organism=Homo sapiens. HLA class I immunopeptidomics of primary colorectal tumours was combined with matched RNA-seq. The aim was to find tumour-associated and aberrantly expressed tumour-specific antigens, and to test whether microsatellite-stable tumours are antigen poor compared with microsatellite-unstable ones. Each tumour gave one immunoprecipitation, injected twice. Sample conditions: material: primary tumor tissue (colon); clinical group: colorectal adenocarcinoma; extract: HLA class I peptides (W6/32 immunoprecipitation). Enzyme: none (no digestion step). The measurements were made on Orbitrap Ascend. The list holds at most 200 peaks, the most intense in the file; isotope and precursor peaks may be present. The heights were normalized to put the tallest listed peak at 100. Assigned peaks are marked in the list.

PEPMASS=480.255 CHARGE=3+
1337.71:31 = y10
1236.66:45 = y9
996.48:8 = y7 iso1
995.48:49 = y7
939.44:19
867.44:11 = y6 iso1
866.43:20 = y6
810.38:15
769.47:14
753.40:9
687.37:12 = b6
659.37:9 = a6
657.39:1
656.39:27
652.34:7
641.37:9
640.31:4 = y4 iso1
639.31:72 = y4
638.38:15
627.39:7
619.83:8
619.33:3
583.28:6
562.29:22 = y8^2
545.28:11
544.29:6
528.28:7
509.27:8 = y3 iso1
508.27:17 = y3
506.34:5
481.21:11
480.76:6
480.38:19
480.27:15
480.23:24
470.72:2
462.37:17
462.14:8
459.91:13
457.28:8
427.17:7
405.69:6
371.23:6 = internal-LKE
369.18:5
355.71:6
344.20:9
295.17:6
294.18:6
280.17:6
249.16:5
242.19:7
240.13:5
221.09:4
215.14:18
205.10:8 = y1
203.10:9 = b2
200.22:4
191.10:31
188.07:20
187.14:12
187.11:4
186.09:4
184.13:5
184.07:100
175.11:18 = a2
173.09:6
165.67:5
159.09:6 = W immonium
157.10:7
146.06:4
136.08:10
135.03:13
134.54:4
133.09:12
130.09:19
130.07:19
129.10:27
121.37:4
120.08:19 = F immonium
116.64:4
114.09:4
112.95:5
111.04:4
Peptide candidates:
* TTLKENIMRFW | secure
Modifications: none; Theoretical neutral mass: 1437.7439 Da; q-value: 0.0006; Protein match: Bcl-2-interacting killer (BIK, Q13323); Residues: 112-122; Precursor neutral mass: 1437.743 Da; Order not shown by the fragments: R9-F10